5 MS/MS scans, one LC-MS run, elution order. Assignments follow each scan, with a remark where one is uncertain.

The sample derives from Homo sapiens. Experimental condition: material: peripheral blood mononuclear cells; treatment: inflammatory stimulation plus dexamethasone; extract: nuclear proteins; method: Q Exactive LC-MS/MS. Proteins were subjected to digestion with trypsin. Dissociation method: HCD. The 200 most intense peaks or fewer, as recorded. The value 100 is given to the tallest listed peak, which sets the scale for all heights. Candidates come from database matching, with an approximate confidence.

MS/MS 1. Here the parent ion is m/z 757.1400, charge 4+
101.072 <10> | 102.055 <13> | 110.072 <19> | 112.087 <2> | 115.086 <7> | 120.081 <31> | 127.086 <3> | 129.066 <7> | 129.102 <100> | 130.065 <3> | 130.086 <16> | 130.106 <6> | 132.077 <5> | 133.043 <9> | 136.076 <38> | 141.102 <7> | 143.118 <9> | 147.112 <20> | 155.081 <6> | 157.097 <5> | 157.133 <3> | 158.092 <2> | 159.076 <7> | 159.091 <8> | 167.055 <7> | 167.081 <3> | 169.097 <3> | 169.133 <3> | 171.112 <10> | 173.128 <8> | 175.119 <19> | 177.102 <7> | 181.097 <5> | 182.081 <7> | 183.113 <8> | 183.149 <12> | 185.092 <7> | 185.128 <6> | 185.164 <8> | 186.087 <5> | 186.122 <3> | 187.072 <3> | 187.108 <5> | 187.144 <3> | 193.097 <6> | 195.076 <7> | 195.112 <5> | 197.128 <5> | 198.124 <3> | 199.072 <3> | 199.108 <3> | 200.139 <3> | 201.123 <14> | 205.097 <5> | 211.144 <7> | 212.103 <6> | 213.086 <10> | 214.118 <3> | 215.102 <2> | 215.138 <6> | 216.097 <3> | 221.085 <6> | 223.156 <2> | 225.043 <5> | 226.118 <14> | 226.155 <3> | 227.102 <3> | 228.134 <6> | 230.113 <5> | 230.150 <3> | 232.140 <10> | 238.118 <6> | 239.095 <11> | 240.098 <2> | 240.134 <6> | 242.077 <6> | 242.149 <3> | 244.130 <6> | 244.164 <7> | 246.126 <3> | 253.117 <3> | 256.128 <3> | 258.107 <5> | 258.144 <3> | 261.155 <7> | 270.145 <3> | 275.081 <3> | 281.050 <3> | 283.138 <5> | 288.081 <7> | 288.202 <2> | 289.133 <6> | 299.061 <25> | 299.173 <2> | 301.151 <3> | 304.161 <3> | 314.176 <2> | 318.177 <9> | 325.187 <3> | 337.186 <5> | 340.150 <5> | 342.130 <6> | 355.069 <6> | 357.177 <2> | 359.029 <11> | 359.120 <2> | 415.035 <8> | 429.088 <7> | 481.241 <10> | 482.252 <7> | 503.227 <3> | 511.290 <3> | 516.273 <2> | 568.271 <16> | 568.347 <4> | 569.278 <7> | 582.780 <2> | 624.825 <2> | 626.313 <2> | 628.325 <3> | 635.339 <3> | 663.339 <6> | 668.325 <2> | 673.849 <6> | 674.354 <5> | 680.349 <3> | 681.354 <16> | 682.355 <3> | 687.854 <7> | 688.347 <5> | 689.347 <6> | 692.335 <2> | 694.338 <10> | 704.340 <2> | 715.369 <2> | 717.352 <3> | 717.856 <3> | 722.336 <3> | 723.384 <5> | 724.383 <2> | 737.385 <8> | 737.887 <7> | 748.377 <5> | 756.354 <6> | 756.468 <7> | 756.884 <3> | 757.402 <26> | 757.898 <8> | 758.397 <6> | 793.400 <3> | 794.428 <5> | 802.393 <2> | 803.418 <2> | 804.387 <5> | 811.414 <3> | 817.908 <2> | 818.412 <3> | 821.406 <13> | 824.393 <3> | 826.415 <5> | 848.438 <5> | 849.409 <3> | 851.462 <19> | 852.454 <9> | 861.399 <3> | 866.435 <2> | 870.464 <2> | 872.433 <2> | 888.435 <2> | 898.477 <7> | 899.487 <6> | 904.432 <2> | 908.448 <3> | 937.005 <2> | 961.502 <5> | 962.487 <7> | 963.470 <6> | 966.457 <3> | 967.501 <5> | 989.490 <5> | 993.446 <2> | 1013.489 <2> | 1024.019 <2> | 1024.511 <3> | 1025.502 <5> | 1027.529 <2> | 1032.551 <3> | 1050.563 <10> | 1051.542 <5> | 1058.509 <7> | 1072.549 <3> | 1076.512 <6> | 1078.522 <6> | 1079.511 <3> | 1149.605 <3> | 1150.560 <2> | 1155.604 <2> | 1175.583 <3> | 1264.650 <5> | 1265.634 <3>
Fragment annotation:
y1+ +K: 147.11
y2+ +N: 261.16
y3+ +G: 318.18
y4+ +Y: 481.24
y5+ +S: 568.27
y6+ +L: 681.35
y7+ +I: 794.43
y8+ +G: 851.46
y10+ +AQ: 1050.56
y11+ +V: 1149.61
y12+ +D: 1264.65
y15++ +VC[+57.0215]K: 826.42
y20+++: 688.35
b2+ +KT: 230.15
b5+ +QTG: 516.27
b6+ +F: 663.34
b9+ +KGD: 963.47
b9++: 482.25
b12++ +SGG: 582.78
b14++ +PL: 687.85
b15++ +V: 737.39
b18+++ +C[+57.0215]KD: 626.31
b20++ +VA: 1024.02
y1-H2O+: 129.10
y1-NH3+: 130.09
y2-NH3+: 244.13
y3-NH3+: 301.15
y9-H2O+: 961.50
y9-NH3+: 962.49
y10-H2O+: 1032.55
y15-NH3++: 817.91
b17-H2O++: 872.43
b21-NH3++: 1079.51
GGP internal: 212.10
VAQ internal: 299.17
GGPL internal: 325.19
VC[+57.0215]KD internal: 503.23
immonium Q: 101.07
immonium F: 120.08
immonium C(cam): 133.04
immonium Y: 136.08
y1-H2O+ isotope: 130.11
y5+ isotope: 569.28
y6+ isotope: 682.36
b15++ isotope: 737.89
y15-NH3++ isotope: 818.41
Candidate peptides:
1. KTQTGFKGDSGGPLVC[+57.0215]KDVAQGILSYGNK | confident, 99%

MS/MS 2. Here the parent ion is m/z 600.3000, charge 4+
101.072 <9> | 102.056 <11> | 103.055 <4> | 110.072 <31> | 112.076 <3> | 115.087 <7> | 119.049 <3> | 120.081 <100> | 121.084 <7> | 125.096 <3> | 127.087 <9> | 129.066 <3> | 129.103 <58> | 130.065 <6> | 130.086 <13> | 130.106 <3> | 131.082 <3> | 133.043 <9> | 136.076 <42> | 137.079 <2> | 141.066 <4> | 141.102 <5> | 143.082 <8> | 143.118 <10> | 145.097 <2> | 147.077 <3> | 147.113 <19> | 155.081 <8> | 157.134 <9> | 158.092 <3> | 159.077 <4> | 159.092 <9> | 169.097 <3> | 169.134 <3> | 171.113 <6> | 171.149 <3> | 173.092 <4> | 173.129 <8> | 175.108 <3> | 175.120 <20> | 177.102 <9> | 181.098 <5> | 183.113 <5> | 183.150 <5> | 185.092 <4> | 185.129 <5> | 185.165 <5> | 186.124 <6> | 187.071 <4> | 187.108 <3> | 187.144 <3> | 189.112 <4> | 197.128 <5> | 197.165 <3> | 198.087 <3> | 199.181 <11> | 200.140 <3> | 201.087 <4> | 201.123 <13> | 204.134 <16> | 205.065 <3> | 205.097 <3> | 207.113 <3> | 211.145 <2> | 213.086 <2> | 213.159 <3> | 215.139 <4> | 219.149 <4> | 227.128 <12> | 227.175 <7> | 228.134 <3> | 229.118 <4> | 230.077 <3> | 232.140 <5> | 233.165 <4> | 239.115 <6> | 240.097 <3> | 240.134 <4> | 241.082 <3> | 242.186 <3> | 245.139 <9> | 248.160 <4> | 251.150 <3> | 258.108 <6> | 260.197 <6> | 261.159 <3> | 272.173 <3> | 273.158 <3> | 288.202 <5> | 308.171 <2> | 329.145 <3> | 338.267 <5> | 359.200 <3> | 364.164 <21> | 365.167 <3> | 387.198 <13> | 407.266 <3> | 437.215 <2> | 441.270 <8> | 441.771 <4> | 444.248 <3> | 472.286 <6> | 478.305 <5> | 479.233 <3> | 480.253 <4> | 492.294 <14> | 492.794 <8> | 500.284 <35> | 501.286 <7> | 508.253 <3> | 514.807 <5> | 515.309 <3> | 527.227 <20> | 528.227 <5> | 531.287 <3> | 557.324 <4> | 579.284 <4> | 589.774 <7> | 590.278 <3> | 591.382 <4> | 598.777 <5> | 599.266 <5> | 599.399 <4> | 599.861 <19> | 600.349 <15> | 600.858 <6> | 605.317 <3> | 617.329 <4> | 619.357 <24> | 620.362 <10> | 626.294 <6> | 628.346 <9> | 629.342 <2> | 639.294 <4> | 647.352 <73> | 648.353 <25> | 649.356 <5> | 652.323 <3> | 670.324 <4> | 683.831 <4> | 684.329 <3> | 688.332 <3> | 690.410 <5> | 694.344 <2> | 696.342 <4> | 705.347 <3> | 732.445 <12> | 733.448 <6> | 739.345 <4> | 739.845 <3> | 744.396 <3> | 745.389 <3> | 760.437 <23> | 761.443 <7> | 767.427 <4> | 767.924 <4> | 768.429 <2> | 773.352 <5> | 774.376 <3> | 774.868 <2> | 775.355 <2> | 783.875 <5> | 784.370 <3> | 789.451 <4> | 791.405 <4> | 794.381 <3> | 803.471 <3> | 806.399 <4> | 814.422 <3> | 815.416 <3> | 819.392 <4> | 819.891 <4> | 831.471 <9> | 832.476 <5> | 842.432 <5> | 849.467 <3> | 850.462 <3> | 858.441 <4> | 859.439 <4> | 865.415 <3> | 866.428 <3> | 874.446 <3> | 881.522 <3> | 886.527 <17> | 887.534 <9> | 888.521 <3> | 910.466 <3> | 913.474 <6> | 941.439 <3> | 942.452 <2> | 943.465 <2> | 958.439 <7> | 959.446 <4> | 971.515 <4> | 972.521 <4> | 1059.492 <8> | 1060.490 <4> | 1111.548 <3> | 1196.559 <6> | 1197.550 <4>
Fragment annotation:
y1+ +K: 147.11
y2+ +G: 204.13
y3+ +C[+57.0215]: 364.16
y4+ +Y: 527.23
y5+ +V: 626.29
y8+ +GQF: 958.44
y9+ +T: 1059.49
y10+ +H: 1196.56
y11+++ +I: 437.22
y12++ +G: 683.83
y14++ +AE: 783.88
y15++ +A: 819.39
b3+ +RTE: 387.20
b4+ +L: 500.28
b5+ +F: 647.35
b6+ +I: 760.44
b7+ +A: 831.47
y1-H2O+: 129.10
y1-NH3+: 130.09
y2-H2O+: 186.12
y2-NH3+: 187.11
y10-H2O++: 589.77
y13-H2O++: 739.35
y14-H2O++: 774.87
y14-NH3++: 775.36
b5-H2O+: 629.34
a3+: 359.20
a4+: 472.29
a5+: 619.36
a6+: 732.45
a7+: 803.47
AA-CO internal: 115.09
TG-CO internal: 131.08
TG-H2O internal: 141.07
AA internal: 143.08
GI-CO internal: 143.12
IA-CO internal: 157.13
TG internal: 159.08
GI internal: 171.11
AE-CO internal: 173.09
IA internal: 185.13
EG internal: 187.07
AE internal: 201.09
LF-CO internal: 233.17
HT internal: 239.12
AEG-H2O internal: 240.10
IH internal: 251.15
AEG internal: 258.11
LF internal: 261.16
GIH internal: 308.17
AAEG internal: 329.15
immonium Q: 101.07
immonium E: 102.06
immonium H: 110.07
immonium F: 120.08
immonium C(cam): 133.04
immonium Y: 136.08
immonium F isotope: 121.08
y1-H2O+ isotope: 130.11
immonium Y isotope: 137.08
y3+ isotope: 365.17
b4+ isotope: 501.29
y4+ isotope: 528.23
y10-H2O++ isotope: 590.28
a5+ isotope: 620.36
b5+ isotope: 648.35
b5+ 2nd isotope: 649.36
y12++ isotope: 684.33
a6+ isotope: 733.45
y13-H2O++ isotope: 739.85
b6+ isotope: 761.44
y14++ isotope: 784.37
y15++ isotope: 819.89
b7+ isotope: 832.48
y8+ isotope: 959.45
y9+ isotope: 1060.49
Candidate peptides:
1. RTELFIAAEGIHTGQFVYC[+57.0215]GK via the M+1 peak | fairly confident, 90%

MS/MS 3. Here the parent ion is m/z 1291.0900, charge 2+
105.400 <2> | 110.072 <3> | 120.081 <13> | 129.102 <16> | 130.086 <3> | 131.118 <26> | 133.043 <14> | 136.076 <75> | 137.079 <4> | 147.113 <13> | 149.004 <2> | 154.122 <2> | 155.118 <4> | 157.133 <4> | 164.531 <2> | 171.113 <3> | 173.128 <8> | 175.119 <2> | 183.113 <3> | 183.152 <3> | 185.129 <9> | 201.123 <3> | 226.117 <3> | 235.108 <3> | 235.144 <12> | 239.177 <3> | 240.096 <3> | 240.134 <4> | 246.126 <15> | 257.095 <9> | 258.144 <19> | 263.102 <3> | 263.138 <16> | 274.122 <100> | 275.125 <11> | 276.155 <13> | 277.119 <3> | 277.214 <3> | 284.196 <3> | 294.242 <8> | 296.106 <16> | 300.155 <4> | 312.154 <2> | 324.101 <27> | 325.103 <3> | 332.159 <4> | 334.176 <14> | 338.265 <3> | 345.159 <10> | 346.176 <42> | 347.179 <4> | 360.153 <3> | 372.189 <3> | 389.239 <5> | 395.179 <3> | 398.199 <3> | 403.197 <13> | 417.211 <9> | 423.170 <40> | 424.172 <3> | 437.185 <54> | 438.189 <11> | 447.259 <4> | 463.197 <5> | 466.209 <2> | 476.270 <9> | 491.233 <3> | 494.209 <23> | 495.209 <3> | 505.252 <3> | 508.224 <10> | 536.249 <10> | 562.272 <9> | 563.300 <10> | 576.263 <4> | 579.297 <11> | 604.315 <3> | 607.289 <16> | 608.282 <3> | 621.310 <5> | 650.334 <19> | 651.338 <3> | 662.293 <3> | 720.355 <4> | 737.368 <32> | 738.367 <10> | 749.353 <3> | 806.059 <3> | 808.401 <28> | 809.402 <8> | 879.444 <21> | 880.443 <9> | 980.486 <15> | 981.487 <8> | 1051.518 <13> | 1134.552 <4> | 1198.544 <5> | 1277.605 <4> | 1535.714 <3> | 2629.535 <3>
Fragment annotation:
y1+ +K: 147.11
y2+ +E: 276.16
y3+ +L: 389.24
y4+ +S: 476.27
y5+ +S: 563.30
y6+ +S: 650.33
y7+ +S: 737.37
y8+ +A: 808.40
y9+ +A: 879.44
b2+ +LC[+57.0215]: 274.12
b3+ +Y: 437.19
b4+ +V: 536.25
b5+ +A: 607.29
y1-H2O+: 129.10
y1-NH3+: 130.09
y2-H2O+: 258.14
y13-H2O++: 662.29
a2+: 246.13
a5+: 579.30
AL-CO internal: 157.13
VA internal: 171.11
SL-CO internal: 173.13
SL-H2O internal: 183.11
AL internal: 185.13
SL internal: 201.12
DF-CO internal: 235.11
YV-CO internal: 235.14
DF internal: 263.10
YV internal: 263.14
FE internal: 277.12
VAL internal: 284.20
C[+57.0215]Y-CO internal: 296.11
ALD internal: 300.16
C[+57.0215]Y internal: 324.10
YVA internal: 334.18
AMAA internal: 345.16
C[+57.0215]YV internal: 423.17
YVAL internal: 447.26
C[+57.0215]YVA internal: 494.21
immonium F: 120.08
immonium C(cam): 133.04
immonium Y: 136.08
immonium Y isotope: 137.08
b2+ isotope: 275.13
C[+57.0215]Y internal isotope: 325.10
C[+57.0215]YV internal isotope: 424.17
b3+ isotope: 438.19
C[+57.0215]YVA internal isotope: 495.21
y6+ isotope: 651.34
y7+ isotope: 738.37
y8+ isotope: 809.40
y9+ isotope: 880.44
Candidate peptides:
1. LC[+57.0215]YVALDFEQEMAMAASSSSLEK via the M+1 peak | fairly confident, 90%

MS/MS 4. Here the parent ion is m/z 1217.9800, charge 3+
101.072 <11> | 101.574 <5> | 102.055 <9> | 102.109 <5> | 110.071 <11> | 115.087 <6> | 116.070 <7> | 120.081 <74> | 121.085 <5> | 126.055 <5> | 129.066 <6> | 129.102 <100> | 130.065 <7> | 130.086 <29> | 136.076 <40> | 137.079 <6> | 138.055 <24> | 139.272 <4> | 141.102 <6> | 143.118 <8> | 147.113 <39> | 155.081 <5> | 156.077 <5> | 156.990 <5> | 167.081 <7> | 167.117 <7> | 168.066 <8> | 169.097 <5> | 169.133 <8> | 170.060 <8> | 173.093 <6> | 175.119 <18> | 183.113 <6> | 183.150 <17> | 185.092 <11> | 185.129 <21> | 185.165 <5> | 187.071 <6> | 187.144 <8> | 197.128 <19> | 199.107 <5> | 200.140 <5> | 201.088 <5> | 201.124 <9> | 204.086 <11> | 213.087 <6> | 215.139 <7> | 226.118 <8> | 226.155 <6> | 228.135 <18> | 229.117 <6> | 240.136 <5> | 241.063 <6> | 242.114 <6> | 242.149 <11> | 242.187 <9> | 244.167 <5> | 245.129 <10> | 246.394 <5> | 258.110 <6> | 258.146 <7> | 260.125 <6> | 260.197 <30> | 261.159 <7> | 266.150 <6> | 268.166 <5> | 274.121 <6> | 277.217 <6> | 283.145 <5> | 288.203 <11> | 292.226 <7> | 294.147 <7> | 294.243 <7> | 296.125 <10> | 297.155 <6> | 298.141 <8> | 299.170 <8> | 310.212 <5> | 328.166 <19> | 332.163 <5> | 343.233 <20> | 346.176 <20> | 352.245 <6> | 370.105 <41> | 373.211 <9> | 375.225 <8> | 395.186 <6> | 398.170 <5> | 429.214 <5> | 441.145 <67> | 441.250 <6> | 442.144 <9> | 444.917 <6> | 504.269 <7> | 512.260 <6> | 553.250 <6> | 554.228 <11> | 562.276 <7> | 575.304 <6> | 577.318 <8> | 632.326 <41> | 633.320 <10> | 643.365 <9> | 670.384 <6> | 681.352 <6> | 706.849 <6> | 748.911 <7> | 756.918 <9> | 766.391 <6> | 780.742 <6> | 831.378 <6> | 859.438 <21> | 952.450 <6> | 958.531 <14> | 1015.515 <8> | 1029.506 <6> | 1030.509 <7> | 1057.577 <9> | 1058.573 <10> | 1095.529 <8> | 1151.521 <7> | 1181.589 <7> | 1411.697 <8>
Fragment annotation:
y1+ +K: 147.11
y2+ +L: 260.20
y3+ +D: 375.23
y4+ +E: 504.27
y5+ +A: 575.30
y6+ +G: 632.33
y7++ +I: 373.21
y8+ +N: 859.44
y9+ +V: 958.53
y10+ +V: 1057.58
y13+ +GC[+57.0215]H: 1411.70
b2+ +KL: 242.19
b3+ +T: 343.23
b9+: 1058.57
b11++ +NL: 643.37
b13++ +NL: 756.92
y1-H2O+: 129.10
y1-NH3+: 130.09
b6-H2O+: 670.38
AIG internal: 242.15
GAE internal: 258.11
NLA internal: 299.17
TPF-H2O internal: 328.17
TPF internal: 346.18
immonium Q: 101.07
immonium E: 102.06
immonium H: 110.07
immonium F: 120.08
immonium F isotope: 121.09
Candidate peptides:
1. KLTPFTIQENLNLALNSASAIGC[+57.0215]HVVNIGAEDLK via the M+1 peak | fairly confident, 85%
2. none of these | doubtful, 15%

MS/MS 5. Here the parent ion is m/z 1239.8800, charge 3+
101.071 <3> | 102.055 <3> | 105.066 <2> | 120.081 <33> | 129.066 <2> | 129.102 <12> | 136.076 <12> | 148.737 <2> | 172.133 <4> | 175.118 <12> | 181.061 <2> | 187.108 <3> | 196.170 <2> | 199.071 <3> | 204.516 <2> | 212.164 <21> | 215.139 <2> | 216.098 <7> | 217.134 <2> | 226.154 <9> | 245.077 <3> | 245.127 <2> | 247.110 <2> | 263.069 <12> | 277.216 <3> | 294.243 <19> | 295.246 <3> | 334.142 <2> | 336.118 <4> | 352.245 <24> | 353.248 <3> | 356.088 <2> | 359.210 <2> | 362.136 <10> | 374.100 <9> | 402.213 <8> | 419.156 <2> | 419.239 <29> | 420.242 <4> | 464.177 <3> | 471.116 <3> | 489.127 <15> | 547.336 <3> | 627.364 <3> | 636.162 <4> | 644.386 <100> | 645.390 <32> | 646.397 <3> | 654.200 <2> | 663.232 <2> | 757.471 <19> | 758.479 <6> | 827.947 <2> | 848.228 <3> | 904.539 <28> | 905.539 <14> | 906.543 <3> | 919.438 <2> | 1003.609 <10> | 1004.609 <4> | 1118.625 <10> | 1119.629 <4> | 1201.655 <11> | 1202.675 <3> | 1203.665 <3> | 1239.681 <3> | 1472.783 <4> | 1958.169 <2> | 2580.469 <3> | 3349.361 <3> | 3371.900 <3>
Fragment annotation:
y1+ +R: 175.12
y3+ +PF: 419.24
y4+ +K: 547.34
y5+ +P: 644.39
y6+ +I: 757.47
y7+ +F: 904.54
y8+ +V: 1003.61
y9+ +D: 1118.63
y3-NH3+: 402.21
y5-NH3+: 627.36
SQ internal: 216.10
PF-CO internal: 217.13
PK internal: 226.15
ED internal: 245.08
PF internal: 245.13
DM[+15.9949] internal: 263.07
YGD internal: 336.12
QYGD internal: 464.18
immonium Q: 101.07
immonium E: 102.06
immonium F: 120.08
immonium Y: 136.08
y3+ isotope: 420.24
y5+ isotope: 645.39
y5+ 2nd isotope: 646.40
y6+ isotope: 758.48
y7+ isotope: 905.54
y7+ 2nd isotope: 906.54
y8+ isotope: 1004.61
y9+ isotope: 1119.63
Candidate peptides:
1. C[+57.0215]TEDM[+15.9949]TEDELREFFSQYGDVMDVFIPKPFR | leaning, 80%
2. C[+57.0215]TEDMTEDELREFFSQYGDVM[+15.9949]DVFIPKPFR | doubtful, 10%
The site of the modification is ambiguous.